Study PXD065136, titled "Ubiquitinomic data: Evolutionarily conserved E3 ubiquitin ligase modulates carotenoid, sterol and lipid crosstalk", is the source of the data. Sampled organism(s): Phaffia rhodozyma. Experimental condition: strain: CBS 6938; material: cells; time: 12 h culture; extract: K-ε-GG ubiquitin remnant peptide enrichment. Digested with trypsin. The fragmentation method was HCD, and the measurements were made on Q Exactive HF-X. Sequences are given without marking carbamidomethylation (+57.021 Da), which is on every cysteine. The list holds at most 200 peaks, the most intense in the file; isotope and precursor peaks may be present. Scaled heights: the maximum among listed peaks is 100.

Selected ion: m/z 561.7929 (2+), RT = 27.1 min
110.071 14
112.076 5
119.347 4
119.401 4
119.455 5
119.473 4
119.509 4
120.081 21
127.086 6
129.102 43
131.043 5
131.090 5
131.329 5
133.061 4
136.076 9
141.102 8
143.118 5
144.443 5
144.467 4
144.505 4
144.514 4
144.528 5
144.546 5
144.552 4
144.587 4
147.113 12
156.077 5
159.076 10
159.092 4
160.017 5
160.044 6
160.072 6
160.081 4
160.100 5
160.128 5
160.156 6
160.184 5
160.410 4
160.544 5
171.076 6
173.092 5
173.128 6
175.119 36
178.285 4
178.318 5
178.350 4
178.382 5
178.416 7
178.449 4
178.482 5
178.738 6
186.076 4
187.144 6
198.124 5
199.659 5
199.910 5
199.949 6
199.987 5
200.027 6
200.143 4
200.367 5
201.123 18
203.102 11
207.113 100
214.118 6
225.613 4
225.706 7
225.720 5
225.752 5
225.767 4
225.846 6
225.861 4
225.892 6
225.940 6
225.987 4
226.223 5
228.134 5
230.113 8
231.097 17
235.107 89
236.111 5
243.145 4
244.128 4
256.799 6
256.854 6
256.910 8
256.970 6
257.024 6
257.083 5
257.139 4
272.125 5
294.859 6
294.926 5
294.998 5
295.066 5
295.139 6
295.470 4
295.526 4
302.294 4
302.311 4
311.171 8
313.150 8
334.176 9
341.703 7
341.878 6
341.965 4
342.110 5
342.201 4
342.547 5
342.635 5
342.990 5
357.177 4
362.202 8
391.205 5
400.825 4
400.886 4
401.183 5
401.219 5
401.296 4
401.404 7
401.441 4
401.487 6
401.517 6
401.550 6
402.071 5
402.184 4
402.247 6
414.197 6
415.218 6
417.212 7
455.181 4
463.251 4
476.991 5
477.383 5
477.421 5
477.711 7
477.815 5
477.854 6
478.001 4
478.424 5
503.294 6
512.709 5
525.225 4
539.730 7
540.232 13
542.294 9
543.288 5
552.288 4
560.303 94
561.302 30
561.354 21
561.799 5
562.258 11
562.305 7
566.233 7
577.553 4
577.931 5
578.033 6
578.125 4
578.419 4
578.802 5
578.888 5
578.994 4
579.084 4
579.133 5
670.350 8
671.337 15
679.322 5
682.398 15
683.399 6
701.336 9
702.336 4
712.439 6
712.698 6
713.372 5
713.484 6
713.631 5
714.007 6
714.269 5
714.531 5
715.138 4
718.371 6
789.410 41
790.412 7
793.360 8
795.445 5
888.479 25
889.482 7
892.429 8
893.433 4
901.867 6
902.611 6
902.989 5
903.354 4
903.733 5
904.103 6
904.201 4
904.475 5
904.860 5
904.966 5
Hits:
1) SFVTQPTNTK: good, 90%
Mods: none; Elemental formula: C49H79N13O17; Error: -0.4 ppm; Cleavages seen: 5 of 9; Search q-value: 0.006; From protein: FOG: Ankyrin repeat (A0A0F7SHR0); Location: 742-751; Species: Phaffia rhodozyma; Observed mass: 1121.571 Da
Matched peaks: 120.081: immonium F; 129.102: y1-H2O; 147.113: y1; 207.113: a2; 235.107: b2; 236.111: b2 M+1; 295.139: int. PTN-H2O; 313.150: int. PTN; 334.176: b3; 362.202: y3; 414.197: int. PTNT; 417.212: b4-H2O; 463.251: y4; 542.294: y5-H2O; 670.350: y6-H2O; 671.337: y6-NH3; 789.410: y7; 790.412: y7 M+1; 888.479: y8; 889.482: y8 M+1
Probably co-isolated: TEVNLSCSGR, 2+, precursor 561.76. Ions: 175.119: y1; 231.097: b2; 566.233: y5; 679.322: y6; 793.360: y7; 892.429: y8